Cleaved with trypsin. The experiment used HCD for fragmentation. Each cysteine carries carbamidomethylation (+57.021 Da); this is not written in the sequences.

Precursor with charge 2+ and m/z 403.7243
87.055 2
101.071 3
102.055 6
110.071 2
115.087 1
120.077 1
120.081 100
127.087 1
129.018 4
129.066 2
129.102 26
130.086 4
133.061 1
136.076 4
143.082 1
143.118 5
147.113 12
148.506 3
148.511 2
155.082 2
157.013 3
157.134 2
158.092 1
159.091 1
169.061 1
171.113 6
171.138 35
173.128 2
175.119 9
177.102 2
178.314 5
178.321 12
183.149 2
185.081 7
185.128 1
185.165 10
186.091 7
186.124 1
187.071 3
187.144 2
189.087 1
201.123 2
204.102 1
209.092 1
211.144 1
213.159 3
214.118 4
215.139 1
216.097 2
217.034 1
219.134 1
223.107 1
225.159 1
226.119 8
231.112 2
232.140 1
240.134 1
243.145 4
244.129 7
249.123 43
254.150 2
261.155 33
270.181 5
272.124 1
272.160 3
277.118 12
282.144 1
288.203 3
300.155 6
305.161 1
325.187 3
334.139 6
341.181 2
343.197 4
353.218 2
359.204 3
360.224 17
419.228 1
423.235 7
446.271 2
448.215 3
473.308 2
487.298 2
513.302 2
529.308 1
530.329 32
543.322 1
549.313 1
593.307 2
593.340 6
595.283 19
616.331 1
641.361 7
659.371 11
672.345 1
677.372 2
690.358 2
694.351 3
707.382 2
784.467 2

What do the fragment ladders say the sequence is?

The precursor has m/z 403.7243 and charge 2+, which gives a neutral mass of 805.434 Da.

y ladder from the C-terminus, baseline water + proton = 19.018:
y1 147.113: +128.095 = K
y2 261.155: +114.042 = N
y3 360.224: +99.069 = V
y4 473.308: +113.084 = L/I
y5 530.329: +57.021 = G
y6 659.371: +129.042 = E
From the final y ion to the full peptide (MH+): 147.07 = F

b series (read from the N-terminus; start 1.007, a proton):
b2 277.118: +276.111 = a gap, perhaps E + F
b3 334.139: +57.021 = G

The peptide FEGIVNK is the match, with a theoretical mass of 805.433 Da. These steps cannot tell L from I.

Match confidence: near certain, 99%
Fragment assignments: 87.055 [imm(N)], 102.055 [imm(E)], 120.081 [imm(F)], 129.102 [y(1)-H2O], 130.086 [y(1)-NH3], 143.118 [int GI-CO], 147.113 [y(1)], 169.061 [int EG-H2O], 171.113 [int GI], 185.165 [int IV-CO], 186.124 [int VN-CO], 187.071 [int EG], 213.159 [int IV], 214.118 [int VN], 243.145 [y(2)-H2O], 244.129 [y(2)-NH3], 249.123 [a(2)], 261.155 [y(2)], 270.181 [int GIV], 277.118 [b(2)], 282.144 [int EGI-H2O], 300.155 [int EGI], 334.139 [b(3)], 343.197 [y(3)-NH3], 360.224 [y(3)], 473.308 [y(4)], 513.302 [y(5)-NH3], 530.329 [y(5)], 641.361 [y(6)-H2O], 659.371 [y(6)]